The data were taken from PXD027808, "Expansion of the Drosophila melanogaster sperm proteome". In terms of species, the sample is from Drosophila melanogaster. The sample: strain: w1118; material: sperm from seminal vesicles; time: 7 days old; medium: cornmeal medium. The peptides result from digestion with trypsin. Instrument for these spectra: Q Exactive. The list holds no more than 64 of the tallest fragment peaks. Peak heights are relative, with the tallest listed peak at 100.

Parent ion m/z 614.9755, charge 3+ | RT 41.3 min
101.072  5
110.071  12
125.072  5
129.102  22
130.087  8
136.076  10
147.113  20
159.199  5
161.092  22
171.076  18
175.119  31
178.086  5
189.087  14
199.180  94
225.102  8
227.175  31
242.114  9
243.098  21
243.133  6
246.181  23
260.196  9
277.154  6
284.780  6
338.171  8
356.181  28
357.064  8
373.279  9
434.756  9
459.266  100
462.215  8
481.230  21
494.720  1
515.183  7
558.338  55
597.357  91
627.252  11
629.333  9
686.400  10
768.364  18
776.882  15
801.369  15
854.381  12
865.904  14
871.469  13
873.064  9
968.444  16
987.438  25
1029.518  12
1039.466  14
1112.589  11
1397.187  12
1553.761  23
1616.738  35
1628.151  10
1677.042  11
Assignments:
- y1 +R, 175.119
- y4 +GQV, 459.266
- y5 +V, 558.338
- y6 +Q, 686.400
- y8 +AN, 871.469
- y15, 1616.738
- b2 +II, 227.175
- a2, 199.180
- immonium Q, 101.072
- immonium H, 110.071
Likeliest peptide: IIDTSHM(ox)SAANQVGQVR [fairly confident]
PTMs: oxidation on M7 | Formula: C75H127N25O27S | Mass error: -0.4 ppm | Bond coverage: 6 of 16 | Residues whose order the peaks leave open: D3-A9, A10-N11, G14-V16